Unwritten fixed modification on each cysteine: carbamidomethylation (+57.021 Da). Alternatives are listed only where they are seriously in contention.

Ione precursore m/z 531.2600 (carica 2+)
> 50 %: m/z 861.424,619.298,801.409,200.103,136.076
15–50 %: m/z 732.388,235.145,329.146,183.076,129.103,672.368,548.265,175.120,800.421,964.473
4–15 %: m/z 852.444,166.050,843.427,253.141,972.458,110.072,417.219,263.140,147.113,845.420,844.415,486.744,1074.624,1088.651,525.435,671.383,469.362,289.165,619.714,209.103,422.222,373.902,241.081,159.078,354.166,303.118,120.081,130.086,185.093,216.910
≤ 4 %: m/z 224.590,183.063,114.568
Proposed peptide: AQEIAMQNR at M+1
Est. probability: 90%
Could also be: n/a
PTMs: none
Molecular formula: C42H73N15O15S
Share of listed intensity explained: 49%
Bonds covered: 7 of 8
Protein's organism: Homo sapiens
Neutral mass: 1060.505 Da (M+1 peak)
Order not fixed by the main ion series: A1-Q2
Annotated peaks: y7 861.424, y5 619.298, b2 200.103, y6 732.388, b3 329.146, b2-NH3 183.076, y4 548.265, y1 175.120, y7-H2O 843.427, y8-NH3 972.458, y3 417.219, y2 289.165

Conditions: The sample was obtained from Homo sapiens. The protein sample was treated with trypsin for digestion. Peptides were fragmented with HCD.